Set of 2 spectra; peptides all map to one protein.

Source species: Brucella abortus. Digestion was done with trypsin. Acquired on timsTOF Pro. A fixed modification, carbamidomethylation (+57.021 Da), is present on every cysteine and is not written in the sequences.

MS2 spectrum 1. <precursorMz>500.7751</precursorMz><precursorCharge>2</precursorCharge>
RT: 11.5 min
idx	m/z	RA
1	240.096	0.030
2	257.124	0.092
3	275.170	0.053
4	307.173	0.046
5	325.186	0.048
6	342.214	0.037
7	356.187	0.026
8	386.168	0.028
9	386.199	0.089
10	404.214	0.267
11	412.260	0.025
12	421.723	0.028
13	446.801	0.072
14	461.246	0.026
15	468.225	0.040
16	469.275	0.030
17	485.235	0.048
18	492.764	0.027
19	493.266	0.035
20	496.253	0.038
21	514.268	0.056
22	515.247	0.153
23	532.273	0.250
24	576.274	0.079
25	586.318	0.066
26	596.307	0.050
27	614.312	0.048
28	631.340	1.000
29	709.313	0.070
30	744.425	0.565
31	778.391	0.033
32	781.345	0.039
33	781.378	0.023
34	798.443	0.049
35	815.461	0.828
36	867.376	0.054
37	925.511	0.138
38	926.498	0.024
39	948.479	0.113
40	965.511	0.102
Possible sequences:
* GQAIVQEGAK (confidence 99%)
Explained peaks: b3-17 at 240.096 | b3 at 257.124 | y3 at 275.170 | internal-QEGA at 386.168 | y4-18 at 386.199 | y4 at 404.214 | b5 at 469.275 | y5-17 at 515.247 | y5 at 532.273 | y6-17 at 614.312 | y6 at 631.340 | y7 at 744.425 | y8 at 815.461 | y9-18 at 925.511 | y9-17 at 926.498

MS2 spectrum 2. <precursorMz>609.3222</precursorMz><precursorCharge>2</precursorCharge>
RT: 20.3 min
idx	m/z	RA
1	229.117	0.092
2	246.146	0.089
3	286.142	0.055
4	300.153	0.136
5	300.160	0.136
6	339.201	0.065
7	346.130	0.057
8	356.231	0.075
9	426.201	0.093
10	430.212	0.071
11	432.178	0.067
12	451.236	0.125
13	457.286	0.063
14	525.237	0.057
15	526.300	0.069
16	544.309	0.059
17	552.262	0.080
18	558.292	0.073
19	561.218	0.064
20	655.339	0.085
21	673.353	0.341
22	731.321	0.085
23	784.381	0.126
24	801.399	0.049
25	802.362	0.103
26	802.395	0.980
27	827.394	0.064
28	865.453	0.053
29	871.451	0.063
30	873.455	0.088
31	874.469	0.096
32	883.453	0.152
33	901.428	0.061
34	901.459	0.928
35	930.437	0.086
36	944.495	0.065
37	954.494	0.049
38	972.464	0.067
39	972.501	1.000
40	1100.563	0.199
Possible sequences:
* KINTSEEVAQV (confidence 99%)
Explained peaks: y2-17 at 229.117 | y2 at 246.146 | y3-17 at 300.153 | b3-17 at 339.201 | b3 at 356.231 | b8(2+) at 451.236 | b5-18 at 526.300 | b5 at 544.309 | b6-18 at 655.339 | b6 at 673.353 | b7-18 at 784.381 | b7 at 802.395 | b8-18 at 883.453 | b8 at 901.459 | b9-18 at 954.494 | b9 at 972.501 | b10 at 1100.563

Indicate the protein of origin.
Chaperonin GroEL (groEL, P0CB35).

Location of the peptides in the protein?
GQAIVQEGAK (96-105), KINTSEEVAQV (137-147).

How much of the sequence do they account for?
Covered: 21 of 546 residues = 4%.